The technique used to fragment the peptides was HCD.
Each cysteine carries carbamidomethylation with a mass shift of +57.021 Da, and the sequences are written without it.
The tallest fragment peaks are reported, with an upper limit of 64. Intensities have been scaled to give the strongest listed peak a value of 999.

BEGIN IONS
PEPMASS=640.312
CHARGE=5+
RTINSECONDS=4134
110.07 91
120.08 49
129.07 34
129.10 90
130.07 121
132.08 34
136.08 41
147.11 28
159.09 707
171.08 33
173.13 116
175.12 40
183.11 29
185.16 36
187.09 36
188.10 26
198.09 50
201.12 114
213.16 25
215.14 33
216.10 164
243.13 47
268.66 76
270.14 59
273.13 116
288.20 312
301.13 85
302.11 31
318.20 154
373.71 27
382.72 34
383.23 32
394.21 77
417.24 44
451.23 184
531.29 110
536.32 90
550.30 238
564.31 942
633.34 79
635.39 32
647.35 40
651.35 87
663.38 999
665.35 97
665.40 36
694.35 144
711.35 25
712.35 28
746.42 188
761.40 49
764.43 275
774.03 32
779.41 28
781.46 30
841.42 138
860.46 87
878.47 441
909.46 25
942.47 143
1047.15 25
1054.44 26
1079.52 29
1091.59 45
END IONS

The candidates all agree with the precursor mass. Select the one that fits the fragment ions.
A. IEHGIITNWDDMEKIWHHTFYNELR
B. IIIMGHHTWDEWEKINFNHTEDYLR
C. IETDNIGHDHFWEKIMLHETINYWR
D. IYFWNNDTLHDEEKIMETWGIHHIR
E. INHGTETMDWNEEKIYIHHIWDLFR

Candidate A.

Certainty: 99%
Assignments: 110.07 = imm H, 120.08 = imm F, 136.08 = imm Y, 159.09 = imm W, 175.12 = y1+, 188.10 = internal-TN-CO, 198.09 = internal-TN-H2O, 215.14 = a2+, 216.10 = internal-TN, 243.13 = b2+, 273.13 = internal-NW-CO, 288.20 = y2+, 301.13 = internal-NW, 302.11 = internal-WD, 373.71 = b7-H2O++, 382.72 = b7++, 417.24 = y3+, 531.29 = y4+, 550.30 = b5+, 635.39 = a6+, 663.38 = b6+, 694.35 = y5+, 746.42 = b7-H2O+, 764.43 = b7+, 774.03 = y17+++, 841.42 = y6+, 860.46 = b8-H2O+, 878.47 = b8+, 942.47 = y7+, 1079.52 = y8+